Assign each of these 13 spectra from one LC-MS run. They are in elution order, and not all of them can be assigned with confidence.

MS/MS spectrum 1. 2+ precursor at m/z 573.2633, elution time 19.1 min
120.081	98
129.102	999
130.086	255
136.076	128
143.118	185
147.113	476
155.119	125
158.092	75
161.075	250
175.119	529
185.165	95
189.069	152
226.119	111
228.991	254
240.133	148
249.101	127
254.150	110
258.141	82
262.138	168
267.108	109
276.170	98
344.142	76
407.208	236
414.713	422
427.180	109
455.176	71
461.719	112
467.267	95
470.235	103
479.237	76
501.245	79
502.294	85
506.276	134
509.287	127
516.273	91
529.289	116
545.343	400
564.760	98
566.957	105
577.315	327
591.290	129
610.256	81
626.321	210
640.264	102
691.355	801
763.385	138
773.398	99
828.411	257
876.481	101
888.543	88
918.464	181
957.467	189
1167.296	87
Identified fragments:
y2 276.170
y3 407.208
y4 506.276
y5 577.315
y6 691.355
y7 828.411
y7++ 414.713
y8 957.467
y8++ 479.237
b2 189.069
b4 455.176
y8-H2O++ 470.235
a2 161.075
a4 427.180
prec-NH3++ 564.760
Putative peptide: GMEHNAVMSR[Methyl] [less likely]
Precursor neutral mass: 1144.512 Da

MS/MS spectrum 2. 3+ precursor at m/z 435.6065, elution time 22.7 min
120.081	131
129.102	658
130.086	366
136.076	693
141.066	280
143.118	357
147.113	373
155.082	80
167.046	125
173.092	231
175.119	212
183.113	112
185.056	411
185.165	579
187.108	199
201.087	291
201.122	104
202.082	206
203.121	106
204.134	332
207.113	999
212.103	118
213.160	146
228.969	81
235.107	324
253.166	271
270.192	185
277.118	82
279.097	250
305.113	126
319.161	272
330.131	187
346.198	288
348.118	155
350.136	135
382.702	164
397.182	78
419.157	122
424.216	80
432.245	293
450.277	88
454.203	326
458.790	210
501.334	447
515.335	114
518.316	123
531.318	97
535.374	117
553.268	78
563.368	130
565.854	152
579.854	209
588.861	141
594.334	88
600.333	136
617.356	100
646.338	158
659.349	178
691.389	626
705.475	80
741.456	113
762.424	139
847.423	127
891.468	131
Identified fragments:
y1 147.113
y5 600.333
y9++ 518.316
b2 270.192
b5 563.368
b6 705.475
b8++ 458.790
b9++ 515.335
b10++ 579.854
y1-H2O 129.102
y1-NH3 130.086
b2-NH3 253.166
b3-H2O++ 175.119
b8-NH3++ 450.277
a5 535.374
Putative peptide: IRPPVK[Methyl]PNLEK [highly likely]
Calculated mass: 1303.7976 Da | Precursor neutral mass: 1303.798 Da | Stretches of unproven order: I1-R2, P3-V5, P7-N8

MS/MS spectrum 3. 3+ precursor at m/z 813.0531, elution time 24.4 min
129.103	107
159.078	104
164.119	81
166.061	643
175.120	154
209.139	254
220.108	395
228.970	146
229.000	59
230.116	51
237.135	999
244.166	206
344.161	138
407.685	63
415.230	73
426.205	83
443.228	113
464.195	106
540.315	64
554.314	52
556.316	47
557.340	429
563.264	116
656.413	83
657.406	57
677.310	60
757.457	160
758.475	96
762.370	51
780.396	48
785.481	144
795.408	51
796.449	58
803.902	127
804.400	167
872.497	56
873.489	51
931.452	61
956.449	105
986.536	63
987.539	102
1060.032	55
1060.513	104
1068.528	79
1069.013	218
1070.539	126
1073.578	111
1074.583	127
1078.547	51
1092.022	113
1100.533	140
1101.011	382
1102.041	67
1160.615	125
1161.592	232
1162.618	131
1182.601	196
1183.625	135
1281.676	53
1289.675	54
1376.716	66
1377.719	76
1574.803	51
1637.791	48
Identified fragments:
y1 175.120
y5 557.340
y6 656.413
y7 757.457
y8 872.497
y9 986.536
y10 1073.578
y11 1160.615
b2 237.135
b5 563.264
y5-NH3 540.315
a2 209.139
internal-HPND 464.195
y9 M+1 987.539
y10 M+1 1074.583
Putative peptide: VHPNDHVNM[Oxidation]SQSSNDTVPTAIR picked at isotope +2 [highly likely]
Calculated mass: 2434.1295 Da | Precursor neutral mass: 2436.137 Da (M+2 peak) | Stretches of unproven order: V1-H2, P3-D5, H6-Q11, P18-I21

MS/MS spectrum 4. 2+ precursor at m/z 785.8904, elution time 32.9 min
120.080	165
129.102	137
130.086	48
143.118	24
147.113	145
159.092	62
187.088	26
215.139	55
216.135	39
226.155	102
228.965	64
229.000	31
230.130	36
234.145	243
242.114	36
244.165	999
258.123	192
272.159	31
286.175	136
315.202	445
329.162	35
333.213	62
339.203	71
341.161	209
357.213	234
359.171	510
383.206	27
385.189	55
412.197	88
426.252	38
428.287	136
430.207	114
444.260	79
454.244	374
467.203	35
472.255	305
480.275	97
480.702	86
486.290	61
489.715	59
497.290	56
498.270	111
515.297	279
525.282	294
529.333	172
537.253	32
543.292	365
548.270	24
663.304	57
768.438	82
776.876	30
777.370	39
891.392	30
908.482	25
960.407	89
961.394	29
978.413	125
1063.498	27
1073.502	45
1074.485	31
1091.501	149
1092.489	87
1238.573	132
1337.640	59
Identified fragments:
y1 147.113
y2 234.145
y3 333.213
y4 480.275
y8 908.482
b2 272.159
b4 548.270
b5 663.304
b7 891.392
b8 978.413
b8++ 489.715
b9 1091.501
b10 1238.573
b11 1337.640
y1-H2O 129.102
y1-NH3 130.086
y2-H2O 216.135
y3-H2O 315.202
b8-H2O 960.407
b8-NH3 961.394
b8-H2O++ 480.702
b9-H2O 1073.502
b9-NH3 1074.485
b9-H2O++ 537.253
a2 244.165
a9 1063.498
prec-H2O++ 776.876
prec-NH3++ 777.370
imm(F) 120.080
Putative peptide: K[Methyl]EFEDNNSIFVSK [about even] / KE[Methyl]FEDNNSIFVSK [less likely]
Precursor neutral mass: 1569.766 Da

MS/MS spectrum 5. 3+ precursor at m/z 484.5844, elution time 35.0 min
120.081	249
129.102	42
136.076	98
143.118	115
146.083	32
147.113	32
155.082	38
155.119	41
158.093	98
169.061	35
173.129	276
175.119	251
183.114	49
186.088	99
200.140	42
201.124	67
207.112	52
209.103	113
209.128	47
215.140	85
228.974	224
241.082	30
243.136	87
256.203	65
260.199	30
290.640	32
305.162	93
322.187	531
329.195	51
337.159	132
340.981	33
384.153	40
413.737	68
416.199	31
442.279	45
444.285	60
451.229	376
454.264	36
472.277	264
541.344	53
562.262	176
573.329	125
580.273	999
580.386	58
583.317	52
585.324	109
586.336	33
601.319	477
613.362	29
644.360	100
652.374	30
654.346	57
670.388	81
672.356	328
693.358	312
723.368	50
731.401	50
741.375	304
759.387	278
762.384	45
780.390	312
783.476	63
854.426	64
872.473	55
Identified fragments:
y1 175.119
y2 322.187
y3 451.229
y4 580.273
y4++ 290.640
y5 693.358
y6 780.390
b2 256.203
b4 472.277
b5 601.319
b6 672.356
b7 759.387
b8 872.473
y1-NH3 158.093
y2-NH3 305.162
y4-H2O 562.262
y6-H2O 762.384
b4-H2O 454.264
b6-H2O 654.346
b7-H2O 741.375
a4 444.285
a5 573.329
a6 644.360
internal-LS-CO 173.129
internal-LS-H2O 183.114
internal-LS 201.124
internal-LE-CO 215.140
internal-LE 243.136
imm(F) 120.081
Putative peptide: K[Methyl]LSEEASLEEFR [highly likely]
Calculated mass: 1450.7304 Da | Precursor neutral mass: 1450.731 Da | Stretches of unproven order: K1-L2, S3-E4

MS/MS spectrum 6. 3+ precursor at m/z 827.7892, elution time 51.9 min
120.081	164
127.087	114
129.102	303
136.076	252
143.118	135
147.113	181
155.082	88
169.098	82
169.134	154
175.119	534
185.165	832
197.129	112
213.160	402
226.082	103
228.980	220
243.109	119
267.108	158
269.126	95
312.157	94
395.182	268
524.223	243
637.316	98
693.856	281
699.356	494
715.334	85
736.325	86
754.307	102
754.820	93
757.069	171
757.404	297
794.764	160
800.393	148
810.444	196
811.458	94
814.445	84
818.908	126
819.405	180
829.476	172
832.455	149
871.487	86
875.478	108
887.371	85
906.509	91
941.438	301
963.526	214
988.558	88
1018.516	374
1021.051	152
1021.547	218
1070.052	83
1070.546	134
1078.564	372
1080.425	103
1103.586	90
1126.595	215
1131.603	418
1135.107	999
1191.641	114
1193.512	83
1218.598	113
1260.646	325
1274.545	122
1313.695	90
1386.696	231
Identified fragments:
y1 175.119
y12++ 814.445
y14++ 906.509
y15++ 963.526
y16++ 1021.051
y17++ 1078.564
y18++ 1135.107
y18+++ 757.069
y19++ 1191.641
y19+++ 794.764
b2 213.160
y17-NH3++ 1070.052
y18-NH3++ 1126.595
a2 185.165
imm(Y) 136.076
y18+++ M+1 757.404
y16++ M+1 1021.547
y17-NH3++ M+1 1070.546
Putative peptide: VILDDNALYRHEELLK[Methyl]ELQR [less likely] / VILDDNALYRHEELLKE[Methyl]LQR [less likely] / VILDDNALYRHE[Methyl]ELLKELQR [less likely] / VILDDNALYRHEE[Methyl]LLKELQR [less likely]
Precursor neutral mass: 2480.346 Da

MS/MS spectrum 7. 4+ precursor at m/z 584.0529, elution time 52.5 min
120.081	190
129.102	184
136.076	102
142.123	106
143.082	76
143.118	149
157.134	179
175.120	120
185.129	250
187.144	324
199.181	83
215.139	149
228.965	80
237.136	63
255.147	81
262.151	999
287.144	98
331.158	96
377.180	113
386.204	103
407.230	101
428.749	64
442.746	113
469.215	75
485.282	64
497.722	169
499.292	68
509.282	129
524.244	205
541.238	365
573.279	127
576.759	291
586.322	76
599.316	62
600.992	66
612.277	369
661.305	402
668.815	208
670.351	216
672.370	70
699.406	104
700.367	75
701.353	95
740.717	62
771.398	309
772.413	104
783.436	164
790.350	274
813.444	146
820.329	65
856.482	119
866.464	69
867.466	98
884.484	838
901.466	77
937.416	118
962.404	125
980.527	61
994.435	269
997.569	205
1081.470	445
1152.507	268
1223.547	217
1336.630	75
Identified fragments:
y1 175.120
y2 262.151
y3 377.180
y4 524.244
y5 661.305
y5++ 331.158
y6 790.350
y7 937.416
y7++ 469.215
y8 994.435
y8++ 497.722
y9 1081.470
y9++ 541.238
y10 1152.507
y10++ 576.759
y11 1223.547
y11++ 612.277
y12 1336.630
y12++ 668.815
y20+++ 740.717
b2 215.139
b6 699.406
b7 813.444
b7++ 407.230
b8 884.484
b8++ 442.746
b9 997.569
b9++ 499.292
b8-H2O 866.464
b8-NH3 867.466
a2 187.144
internal-AA 143.082
internal-AI-CO 157.134
internal-AI 185.129
internal-NEK[Methyl] 386.204
imm(F) 120.081
Putative peptide: ITNEK[Methyl]VNAIIAASGFEHFDSR [about even] / ITNE[Methyl]KVNAIIAASGFEHFDSR [less likely]
Precursor neutral mass: 2332.182 Da

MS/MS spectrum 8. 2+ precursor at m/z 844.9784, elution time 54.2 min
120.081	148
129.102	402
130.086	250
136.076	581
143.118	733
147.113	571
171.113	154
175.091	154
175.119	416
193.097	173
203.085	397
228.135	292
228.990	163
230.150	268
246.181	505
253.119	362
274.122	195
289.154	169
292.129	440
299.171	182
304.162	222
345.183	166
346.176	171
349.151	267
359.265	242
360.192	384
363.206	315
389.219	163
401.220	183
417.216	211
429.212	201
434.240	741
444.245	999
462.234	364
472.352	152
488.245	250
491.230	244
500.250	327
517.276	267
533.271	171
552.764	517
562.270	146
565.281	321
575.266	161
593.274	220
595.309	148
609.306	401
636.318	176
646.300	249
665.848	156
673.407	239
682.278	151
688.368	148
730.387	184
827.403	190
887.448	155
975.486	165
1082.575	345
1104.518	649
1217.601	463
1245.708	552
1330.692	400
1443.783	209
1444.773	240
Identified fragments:
y1 147.113
y2 246.181
y3 359.265
y4 472.352
y11 1245.708
b4 444.245
b6 688.368
b9 975.486
b9++ 488.245
b10 1104.518
b10++ 552.764
b11 1217.601
b11++ 609.306
b12 1330.692
b12++ 665.848
b13 1443.783
y1-H2O 129.102
y1-NH3 130.086
internal-PFT 346.176
imm(F) 120.081
Putative peptide: VSK[Methyl]DPFTGEEILLVK [about even] / VSKD[Methyl]PFTGEEILLVK [less likely]
Precursor neutral mass: 1687.942 Da

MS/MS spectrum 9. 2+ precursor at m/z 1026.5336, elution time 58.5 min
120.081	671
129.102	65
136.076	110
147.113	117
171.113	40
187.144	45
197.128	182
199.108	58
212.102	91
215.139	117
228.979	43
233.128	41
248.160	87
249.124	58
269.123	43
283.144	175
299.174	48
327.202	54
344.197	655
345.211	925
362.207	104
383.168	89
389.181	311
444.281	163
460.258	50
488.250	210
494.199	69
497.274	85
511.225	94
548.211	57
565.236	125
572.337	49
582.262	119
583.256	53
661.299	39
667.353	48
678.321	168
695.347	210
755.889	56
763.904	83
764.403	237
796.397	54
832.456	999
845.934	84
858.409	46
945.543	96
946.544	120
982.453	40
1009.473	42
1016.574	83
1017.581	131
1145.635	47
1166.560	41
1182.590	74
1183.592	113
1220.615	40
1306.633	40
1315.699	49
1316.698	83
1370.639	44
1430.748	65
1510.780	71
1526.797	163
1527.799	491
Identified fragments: nothing assigned
Putative peptide: unknown
Precursor neutral mass: 2051.053 Da

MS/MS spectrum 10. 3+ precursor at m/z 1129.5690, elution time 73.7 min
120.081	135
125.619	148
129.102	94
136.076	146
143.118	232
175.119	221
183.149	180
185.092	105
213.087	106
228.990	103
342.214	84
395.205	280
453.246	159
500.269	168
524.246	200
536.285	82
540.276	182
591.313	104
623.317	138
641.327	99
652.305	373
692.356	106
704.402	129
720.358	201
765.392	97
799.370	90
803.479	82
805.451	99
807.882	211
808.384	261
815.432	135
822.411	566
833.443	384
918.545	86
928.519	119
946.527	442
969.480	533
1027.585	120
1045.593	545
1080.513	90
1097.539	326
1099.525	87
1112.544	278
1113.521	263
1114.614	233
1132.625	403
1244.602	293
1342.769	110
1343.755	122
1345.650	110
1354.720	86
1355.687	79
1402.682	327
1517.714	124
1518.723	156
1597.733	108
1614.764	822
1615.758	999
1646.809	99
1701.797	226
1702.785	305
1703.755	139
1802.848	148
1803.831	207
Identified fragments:
y1 175.119
y3 395.205
y4 524.246
y5 652.305
y6 765.392
y7 822.411
y8 969.480
y9 1097.539
y10 1244.602
y11 1345.650
y12 1402.682
y13 1517.714
y14 1614.764
y14++ 807.882
y15 1701.797
y16 1802.848
b4 500.269
b6 720.358
b7 833.443
b8 946.527
b9 1045.593
b10 1132.625
b12 1342.769
y9-NH3 1080.513
y14-NH3 1597.733
y14-NH3++ 799.370
b7-H2O 815.432
b8-H2O 928.519
b9-H2O 1027.585
b10-H2O 1114.614
a7 805.451
internal-SP 185.092
internal-PD 213.087
internal-PLGGQ 453.246
imm(F) 120.081
imm(Y) 136.076
y14++ M+1 808.384
y13 M+1 1518.723
y14 M+1 1615.758
Putative peptide: EIK[Methyl]DGYLLVSPLGGQTSPDGTFQFGIQEGYR [about even] / EIKD[Methyl]GYLLVSPLGGQTSPDGTFQFGIQEGYR [less likely] / E[Methyl]IKDGYLLVSPLGGQTSPDGTFQFGIQEGYR [less likely]
Precursor neutral mass: 3385.685 Da

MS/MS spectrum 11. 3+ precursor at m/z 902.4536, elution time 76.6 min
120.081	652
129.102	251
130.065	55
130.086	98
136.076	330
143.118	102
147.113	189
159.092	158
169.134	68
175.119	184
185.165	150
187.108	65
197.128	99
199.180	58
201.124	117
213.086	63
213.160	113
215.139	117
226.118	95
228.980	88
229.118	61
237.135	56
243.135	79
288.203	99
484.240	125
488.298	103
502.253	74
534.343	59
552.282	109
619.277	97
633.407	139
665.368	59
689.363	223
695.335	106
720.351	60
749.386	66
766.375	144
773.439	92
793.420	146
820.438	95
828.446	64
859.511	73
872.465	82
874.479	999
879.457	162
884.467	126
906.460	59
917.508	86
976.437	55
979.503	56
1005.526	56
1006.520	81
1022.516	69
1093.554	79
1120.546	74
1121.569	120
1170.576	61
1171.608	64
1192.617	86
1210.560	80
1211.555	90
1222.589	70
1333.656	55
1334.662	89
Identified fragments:
y3++ 226.118
y4 552.282
y5 665.368
y7 793.420
y8 979.503
y9 1093.554
y10 1222.589
b2 237.135
b5 534.343
b6 633.407
b8 859.511
b22-H2O++ 1192.617
imm(F) 120.081
imm(W) 159.092
Putative peptide: VHLIAVPEFAFGAMENWGAITFRE [highly likely]
Calculated mass: 2704.3472 Da | Precursor neutral mass: 2704.339 Da | Stretches of unproven order: V1-H2, L3-A5, P7-E8, F9-M14, G18-A19, F22-E24

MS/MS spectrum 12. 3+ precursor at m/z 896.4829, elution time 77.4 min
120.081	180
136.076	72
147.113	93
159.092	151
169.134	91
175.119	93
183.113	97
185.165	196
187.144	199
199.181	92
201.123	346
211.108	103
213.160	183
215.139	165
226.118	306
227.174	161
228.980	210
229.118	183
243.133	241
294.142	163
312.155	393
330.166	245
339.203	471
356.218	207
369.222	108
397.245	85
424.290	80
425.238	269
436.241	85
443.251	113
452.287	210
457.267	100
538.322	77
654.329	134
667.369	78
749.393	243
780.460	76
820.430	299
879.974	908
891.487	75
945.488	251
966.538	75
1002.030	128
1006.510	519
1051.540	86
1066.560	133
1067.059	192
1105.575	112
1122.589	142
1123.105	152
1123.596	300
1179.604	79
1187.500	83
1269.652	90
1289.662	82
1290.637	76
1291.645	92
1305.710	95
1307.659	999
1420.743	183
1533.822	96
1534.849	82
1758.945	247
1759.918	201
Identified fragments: nothing assigned
Putative peptide: no reliable match
Precursor neutral mass: 2686.427 Da

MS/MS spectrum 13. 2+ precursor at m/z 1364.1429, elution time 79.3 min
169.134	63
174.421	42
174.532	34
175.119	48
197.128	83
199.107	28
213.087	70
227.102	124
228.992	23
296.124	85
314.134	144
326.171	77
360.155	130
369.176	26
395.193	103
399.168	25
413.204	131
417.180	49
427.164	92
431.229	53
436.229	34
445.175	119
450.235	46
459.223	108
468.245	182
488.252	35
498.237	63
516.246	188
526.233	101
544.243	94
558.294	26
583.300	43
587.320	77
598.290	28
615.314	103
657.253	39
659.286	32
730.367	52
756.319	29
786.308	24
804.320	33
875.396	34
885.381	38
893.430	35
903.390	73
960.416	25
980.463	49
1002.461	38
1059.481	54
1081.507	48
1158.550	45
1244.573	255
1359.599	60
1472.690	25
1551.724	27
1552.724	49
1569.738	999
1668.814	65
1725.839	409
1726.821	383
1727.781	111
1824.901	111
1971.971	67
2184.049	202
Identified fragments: nothing assigned
Putative peptide: no peptide assigned
Precursor neutral mass: 2726.271 Da

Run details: Sample details: organism: Metallosphaera javensis; material: whole cells; treatment: none (host monoculture). The protease here was trypsin. Fragmentation by HCD; spectra measured on Orbitrap Exploris 480.